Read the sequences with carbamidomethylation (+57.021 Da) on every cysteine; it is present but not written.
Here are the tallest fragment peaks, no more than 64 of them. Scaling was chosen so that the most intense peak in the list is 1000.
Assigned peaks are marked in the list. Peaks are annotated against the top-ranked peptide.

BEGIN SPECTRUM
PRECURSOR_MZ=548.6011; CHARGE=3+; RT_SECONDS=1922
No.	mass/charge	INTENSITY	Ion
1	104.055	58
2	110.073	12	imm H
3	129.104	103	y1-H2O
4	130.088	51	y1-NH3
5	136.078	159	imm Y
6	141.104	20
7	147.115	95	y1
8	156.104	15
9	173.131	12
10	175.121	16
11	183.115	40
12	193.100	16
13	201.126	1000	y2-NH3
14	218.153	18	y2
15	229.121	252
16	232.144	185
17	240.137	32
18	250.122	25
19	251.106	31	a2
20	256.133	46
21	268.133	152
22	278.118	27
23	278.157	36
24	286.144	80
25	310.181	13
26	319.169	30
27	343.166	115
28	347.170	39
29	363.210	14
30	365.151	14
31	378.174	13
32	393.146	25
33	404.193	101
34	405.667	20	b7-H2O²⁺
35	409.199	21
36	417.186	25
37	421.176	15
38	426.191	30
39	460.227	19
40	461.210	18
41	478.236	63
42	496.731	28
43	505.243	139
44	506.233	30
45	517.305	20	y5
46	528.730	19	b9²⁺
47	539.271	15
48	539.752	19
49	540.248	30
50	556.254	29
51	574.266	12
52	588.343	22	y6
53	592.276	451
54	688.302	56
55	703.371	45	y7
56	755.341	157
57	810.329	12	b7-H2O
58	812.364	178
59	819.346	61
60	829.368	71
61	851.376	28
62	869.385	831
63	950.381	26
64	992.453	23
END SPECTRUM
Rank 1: DYHHSTSLDAAEVAK
Reliability: very likely, 90%
Close rivals: nothing close
Mods: none; Molecular formula: C70H106N20O26; Calculated mass: 1642.7587 Da; Matched intensity: 30%; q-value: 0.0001; Source protein: Ribonuclease Z (rnz, A0AAW9K7B1); Protein's organism: Carnobacterium maltaromaticum; Precursor neutral mass: 1642.781 Da
Probable co-eluting peptide: DLGGYSTGDGR, 2+, precursor 549.25. Ions: y1 175.121, b2 229.121, y2 232.144, b3 286.144, b4 343.166, y3 347.170, y4 404.193, y5 505.243, b5 506.233, y6 592.276, y7 755.341, y8 812.364, y9 869.385

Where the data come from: Sample conditions: material: bacterial cells; medium: meat simulation medium; time: exponential growth phase. Digestion protease: trypsin. The measurements used Q Exactive HF-X as the mass spectrometer and HCD for fragmentation.